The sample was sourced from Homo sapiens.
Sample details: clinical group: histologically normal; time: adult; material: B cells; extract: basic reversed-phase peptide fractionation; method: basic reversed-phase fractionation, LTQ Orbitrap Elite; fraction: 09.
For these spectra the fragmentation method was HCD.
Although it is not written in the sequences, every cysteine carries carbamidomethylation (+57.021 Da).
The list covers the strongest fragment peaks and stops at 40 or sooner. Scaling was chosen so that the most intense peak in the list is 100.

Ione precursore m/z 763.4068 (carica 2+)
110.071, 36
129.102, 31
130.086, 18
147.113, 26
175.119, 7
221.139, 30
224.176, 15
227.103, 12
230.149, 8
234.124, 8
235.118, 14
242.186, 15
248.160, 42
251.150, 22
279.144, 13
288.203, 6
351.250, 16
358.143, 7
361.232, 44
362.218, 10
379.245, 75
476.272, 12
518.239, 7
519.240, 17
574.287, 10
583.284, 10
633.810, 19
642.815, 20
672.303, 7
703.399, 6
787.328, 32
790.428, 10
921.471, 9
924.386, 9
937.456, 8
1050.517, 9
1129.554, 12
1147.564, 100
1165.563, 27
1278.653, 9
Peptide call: KLHPEMSNLDLTK 99%
Modifications: none | Monoisotopic mass: 1524.7970 Da | Precursor mass error: +1.3 ppm | Share of listed intensity explained: 84% | Species: Homo sapiens | Precursor neutral mass: 1524.799 Da | Residues whose order the peaks leave open: K1-L2
Fragment matches:
| m/z | ion |
|---|---|
| 147.113 | y1 |
| 248.160 | y2 |
| 476.272 | y4 |
| 703.399 | y6 |
| 790.428 | y7 |
| 921.471 | y8 |
| 1050.517 | y9 |
| 1147.564 | y10 |
| 574.287 | y10 2+ |
| 642.815 | y11 2+ |
| 242.186 | b2 |
| 379.245 | b3 |
| 937.456 | b8 |
| 1165.563 | b10 |
| 583.284 | b10 2+ |
| 1278.653 | b11 |
| 129.102 | y1-H2O |
| 130.086 | y1-NH3 |
| 230.149 | y2-H2O |
| 1129.554 | y10-H2O |
| 633.810 | y11-H2O 2+ |
| 224.176 | b2-H2O |
| 361.232 | b3-H2O |
| 362.218 | b3-NH3 |
| 351.250 | a3 |
| 227.103 | internal-PE |
| 235.118 | internal-HP |
| 251.150 | internal-LH |
| 358.143 | internal-PEM |
| 672.303 | internal-PEMSNL |
| 110.071 | H immonium |